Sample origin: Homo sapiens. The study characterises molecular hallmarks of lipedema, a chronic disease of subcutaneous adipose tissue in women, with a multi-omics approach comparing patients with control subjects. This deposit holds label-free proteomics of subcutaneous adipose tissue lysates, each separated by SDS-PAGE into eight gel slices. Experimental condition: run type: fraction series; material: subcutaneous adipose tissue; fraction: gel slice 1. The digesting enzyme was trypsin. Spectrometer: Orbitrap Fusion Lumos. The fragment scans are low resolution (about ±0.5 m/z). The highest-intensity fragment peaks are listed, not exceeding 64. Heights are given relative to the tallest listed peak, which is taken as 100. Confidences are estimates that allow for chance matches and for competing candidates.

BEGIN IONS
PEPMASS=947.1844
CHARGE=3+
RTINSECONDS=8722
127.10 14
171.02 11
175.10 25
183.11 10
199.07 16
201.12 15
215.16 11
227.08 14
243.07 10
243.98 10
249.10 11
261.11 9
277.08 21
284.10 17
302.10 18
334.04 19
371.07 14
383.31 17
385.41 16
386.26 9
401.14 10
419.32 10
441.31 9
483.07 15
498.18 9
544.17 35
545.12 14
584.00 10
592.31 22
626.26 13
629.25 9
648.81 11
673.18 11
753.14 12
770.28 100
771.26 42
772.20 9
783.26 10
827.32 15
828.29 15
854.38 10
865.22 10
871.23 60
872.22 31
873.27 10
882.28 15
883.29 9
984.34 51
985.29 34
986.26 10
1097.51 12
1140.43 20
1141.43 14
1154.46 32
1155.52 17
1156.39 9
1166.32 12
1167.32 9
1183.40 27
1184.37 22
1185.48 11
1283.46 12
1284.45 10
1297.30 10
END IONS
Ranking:
1. LRDINK(carb)VADDLLFEGLLTPEGAQIR, 0.85
Formula: C125H207N35O40
Mass error: +2.6 ppm
Bonds covered: 14 of 24
Protein match: Spectrin alpha chain, erythrocytic 1 (SPTA1, P02549)
Observed mass: 2838.531 Da
Order taken from the database: L1-I4, N5-K6, A8-D10, L12-F13, G21-I24
Fragment ions:
| m/z | ion |
|---|---|
| 175.10 | y1+ |
| 544.17 | y5+ |
| 673.18 | y6+ |
| 770.28 | y7+ |
| 871.23 | y8+ |
| 984.34 | y9+ |
| 1097.51 | y10+ |
| 1154.46 | y11+ |
| 1283.46 | y12+ |
| 498.18 | b4+ |
| 783.26 | b6+ |
| 882.28 | b7+ |
| 1183.40 | b10+ |
| 592.31 | b10++ |
| 648.81 | b11++ |
| 545.12 | y5+ iso1 |
| 771.26 | y7+ iso1 |
| 872.22 | y8+ iso1 |
| 883.29 | b7+ iso1 |
| 985.29 | y9+ iso1 |
| 1155.52 | y11+ iso1 |
| 1184.37 | b10+ iso1 |
| 1284.45 | y12+ iso1 |